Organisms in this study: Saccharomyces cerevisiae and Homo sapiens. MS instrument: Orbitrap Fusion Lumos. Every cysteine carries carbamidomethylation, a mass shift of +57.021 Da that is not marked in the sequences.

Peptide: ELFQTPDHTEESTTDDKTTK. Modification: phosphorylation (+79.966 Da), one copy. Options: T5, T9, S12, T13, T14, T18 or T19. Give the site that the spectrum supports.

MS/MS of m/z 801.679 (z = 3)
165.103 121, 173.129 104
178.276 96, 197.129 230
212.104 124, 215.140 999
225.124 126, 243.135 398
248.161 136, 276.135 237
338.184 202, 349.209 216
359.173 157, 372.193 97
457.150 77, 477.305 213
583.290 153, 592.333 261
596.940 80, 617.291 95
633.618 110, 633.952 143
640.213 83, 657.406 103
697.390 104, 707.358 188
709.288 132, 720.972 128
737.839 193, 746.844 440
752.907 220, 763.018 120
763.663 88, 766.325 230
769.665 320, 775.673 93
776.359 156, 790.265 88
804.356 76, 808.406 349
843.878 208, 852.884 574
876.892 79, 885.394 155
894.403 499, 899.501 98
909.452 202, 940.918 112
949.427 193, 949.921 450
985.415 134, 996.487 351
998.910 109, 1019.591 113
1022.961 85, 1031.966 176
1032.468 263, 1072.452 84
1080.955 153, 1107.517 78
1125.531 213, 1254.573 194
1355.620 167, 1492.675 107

The modification is on T5: ELFQT[+79.9663]PDHTEESTTDDKTTK. The signal assigned to y13 2+ at 746.844, y15 2+ at 852.884 and y12 at 1355.620 is compatible with T5 and not with T9. T5, not S12, is consistent with y13 2+ at 746.844, y15 2+ at 852.884 and y9 at 996.487. Judged by y13 2+ at 746.844, y15 2+ at 852.884 and y9 at 996.487, the fit is to T5 and not to T13.

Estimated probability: 0.99
Assigned peaks: 215.14 is a2, 225.12 is b2-H2O, 243.14 is b2, 248.16 is y2, 276.14 is internal FQ, 349.21 is y3, 372.19 is b3-H2O, 457.15 is internal FQT[+79.9663], 477.31 is y4, 592.33 is y5, 707.36 is y6, 709.29 is internal PDHTEE, 720.97 is y18 3+, 737.84 is y13-H2O 2+, 746.84 is y13 2+, 804.36 is y14 2+, 808.41 is y7, 843.88 is y15-H2O 2+, 852.88 is y15 2+, 894.40 is y16-H3PO4 2+, 909.45 is y8, 996.49 is y9, 998.91 is y17-NH3 2+, 1031.97 is y18-H3PO4 2+, 1032.47 is y18-H3PO4 2+ isotope, 1080.96 is y18 2+, 1107.52 is y10-H2O, 1125.53 is y10, 1254.57 is y11, 1355.62 is y12, 1492.68 is y13